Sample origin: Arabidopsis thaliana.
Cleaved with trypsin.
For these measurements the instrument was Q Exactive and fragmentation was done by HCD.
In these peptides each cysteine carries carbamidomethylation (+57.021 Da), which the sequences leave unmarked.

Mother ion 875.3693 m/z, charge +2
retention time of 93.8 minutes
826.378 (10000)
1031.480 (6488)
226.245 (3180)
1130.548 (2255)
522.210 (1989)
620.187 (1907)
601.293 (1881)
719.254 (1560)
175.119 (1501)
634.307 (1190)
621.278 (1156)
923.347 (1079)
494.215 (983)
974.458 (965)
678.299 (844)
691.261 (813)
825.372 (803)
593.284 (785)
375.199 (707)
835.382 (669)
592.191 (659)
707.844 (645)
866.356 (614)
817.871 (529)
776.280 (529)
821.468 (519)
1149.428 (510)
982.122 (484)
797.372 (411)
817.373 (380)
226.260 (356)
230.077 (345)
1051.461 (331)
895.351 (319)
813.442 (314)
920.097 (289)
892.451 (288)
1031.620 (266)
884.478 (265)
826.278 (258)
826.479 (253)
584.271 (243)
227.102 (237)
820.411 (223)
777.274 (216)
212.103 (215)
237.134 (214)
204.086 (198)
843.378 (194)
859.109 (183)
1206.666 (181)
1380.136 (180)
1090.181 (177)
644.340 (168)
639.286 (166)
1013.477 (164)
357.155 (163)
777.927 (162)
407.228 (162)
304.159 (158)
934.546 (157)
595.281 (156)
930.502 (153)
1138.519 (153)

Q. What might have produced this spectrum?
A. [Gln->pyro-Glu]-QGS[Phospho]FHVGFPEPEAER, 0.99

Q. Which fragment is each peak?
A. 175.119 y1, 304.159 y2, 375.199 y3, 601.293 y5, 974.458 y8, 1031.480 y9, 1130.548 y10, 634.307 y11^2, 707.844 y12^2, 620.187 b5, 719.254 b6, 776.280 b7, 923.347 b8, 584.271 y5-NH3, 1013.477 y9-H2O, 522.210 b5-H3PO4, 621.278 b6-H3PO4, 678.299 b7-H3PO4, 825.372 b8-H3PO4, 1051.461 b10-H3PO4, 639.286 b12-H3PO4^2, 592.191 a5, 691.261 a6, 895.351 a8, 826.378 p-H3PO4^2, 866.356 p-H2O^2, 227.102 internal PE, 237.134 internal HV